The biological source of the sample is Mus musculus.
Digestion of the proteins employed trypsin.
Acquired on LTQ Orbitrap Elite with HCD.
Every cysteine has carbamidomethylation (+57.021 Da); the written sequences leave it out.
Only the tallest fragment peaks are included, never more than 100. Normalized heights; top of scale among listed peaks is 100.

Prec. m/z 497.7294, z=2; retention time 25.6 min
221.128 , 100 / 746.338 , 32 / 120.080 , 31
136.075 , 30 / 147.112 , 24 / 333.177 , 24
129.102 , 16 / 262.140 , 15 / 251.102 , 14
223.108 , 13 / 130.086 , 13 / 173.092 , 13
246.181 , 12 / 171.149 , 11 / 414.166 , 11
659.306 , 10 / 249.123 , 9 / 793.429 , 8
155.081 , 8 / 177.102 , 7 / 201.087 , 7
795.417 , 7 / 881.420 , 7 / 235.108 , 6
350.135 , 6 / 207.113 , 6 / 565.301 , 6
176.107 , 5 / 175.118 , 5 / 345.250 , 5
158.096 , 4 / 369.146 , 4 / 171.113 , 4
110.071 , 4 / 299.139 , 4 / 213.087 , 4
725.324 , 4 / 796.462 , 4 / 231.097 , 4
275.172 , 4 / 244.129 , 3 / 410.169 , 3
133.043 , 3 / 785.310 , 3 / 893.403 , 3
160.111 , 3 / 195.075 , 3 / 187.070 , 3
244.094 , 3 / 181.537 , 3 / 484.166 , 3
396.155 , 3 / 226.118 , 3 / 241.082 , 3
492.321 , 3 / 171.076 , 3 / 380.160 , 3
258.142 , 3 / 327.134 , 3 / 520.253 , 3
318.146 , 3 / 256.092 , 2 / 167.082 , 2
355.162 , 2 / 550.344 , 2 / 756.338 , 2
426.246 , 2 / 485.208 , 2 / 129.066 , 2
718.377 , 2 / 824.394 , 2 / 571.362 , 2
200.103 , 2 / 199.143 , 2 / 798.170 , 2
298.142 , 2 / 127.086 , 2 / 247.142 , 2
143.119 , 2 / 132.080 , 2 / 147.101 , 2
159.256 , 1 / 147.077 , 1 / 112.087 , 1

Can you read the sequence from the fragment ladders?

The precursor at m/z 497.7294, charge 2+, has a neutral mass of 993.444 Da.

The y-ion series, read from the C-terminus, with a start of 19.018 (water plus a proton):
y1 147.112: +128.094 = K
y2 262.140: +115.028 = D
y3 333.177: +71.037 = A
y5 659.306: +326.129 = tentatively Y + Y
y6 746.338: +87.032 = S
y7 893.403: +147.065 = F
Last y -> MH+ (whole peptide): 101.05 = T

Reading, N- to C-terminus: TFS{326.129}ADK (unresolved stretches are given as masses).

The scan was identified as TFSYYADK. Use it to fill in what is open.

YY weighs 326.127, for the gap of 326.129.
Calculated mass 993.444 Da; observed 993.444 Da.

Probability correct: 0.99
Fragment assignments: a2 221.128, y6 746.338, Imm-F 120.080, Imm-Y 136.075, y1 147.112, y3 333.177, y1-18 129.102, y2 262.140, SY internal 251.102, SY-28 internal 223.108, y1-17 130.086, SYY internal 414.166, y5 659.306, b2 249.123, FS internal 235.108, YAD internal 350.135, FS-28 internal 207.113, YY-28 internal 299.139, y2-18 244.129, y7 893.403, AD internal 187.070, SYY-18 internal 396.155, YY internal 327.134, b3-18 318.146